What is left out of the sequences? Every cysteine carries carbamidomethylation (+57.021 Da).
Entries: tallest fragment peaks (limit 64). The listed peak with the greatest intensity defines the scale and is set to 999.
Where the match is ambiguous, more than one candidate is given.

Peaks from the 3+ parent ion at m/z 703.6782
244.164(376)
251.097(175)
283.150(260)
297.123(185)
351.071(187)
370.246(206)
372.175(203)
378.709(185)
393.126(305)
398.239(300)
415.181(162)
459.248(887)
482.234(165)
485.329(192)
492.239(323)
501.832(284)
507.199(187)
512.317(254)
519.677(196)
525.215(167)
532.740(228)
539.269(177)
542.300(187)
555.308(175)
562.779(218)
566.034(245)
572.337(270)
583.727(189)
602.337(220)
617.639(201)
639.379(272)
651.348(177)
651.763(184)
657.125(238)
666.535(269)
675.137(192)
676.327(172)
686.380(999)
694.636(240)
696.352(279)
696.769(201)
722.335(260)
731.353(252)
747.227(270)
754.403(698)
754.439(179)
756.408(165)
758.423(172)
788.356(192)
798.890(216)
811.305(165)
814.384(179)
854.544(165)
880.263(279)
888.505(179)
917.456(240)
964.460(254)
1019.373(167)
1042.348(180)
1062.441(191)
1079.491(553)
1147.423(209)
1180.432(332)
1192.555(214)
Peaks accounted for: y2 (244.164); y4 (459.248); y5 (572.337); y6 (686.380); y8 (964.460); y9 (1079.491); b4 (398.239); b6 (639.379); b7 (754.403); b8 (917.456); y5-NH3 (555.308); int. YNLT (492.239)
Candidate sequences:
- IANVLQDYLDDYNLTNPK - 0.99
PTMs: none
Chemical formula: C94H145N23O32
Monoisotopic mass: 2108.0426 Da
Precursor mass error: -14.1 ppm
Cleavages seen: 10 of 17
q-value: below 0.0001
Residues whose order the peaks leave open: I1-V4, L5-Q6, D11-Y12, T15-N16, P17-K18

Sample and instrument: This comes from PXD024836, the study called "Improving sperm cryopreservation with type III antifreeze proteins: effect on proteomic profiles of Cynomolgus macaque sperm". Experimental condition: organism: Macaca fascicularis; material: sperm. The proteins were cleaved with trypsin. MS instrument: timsTOF Pro.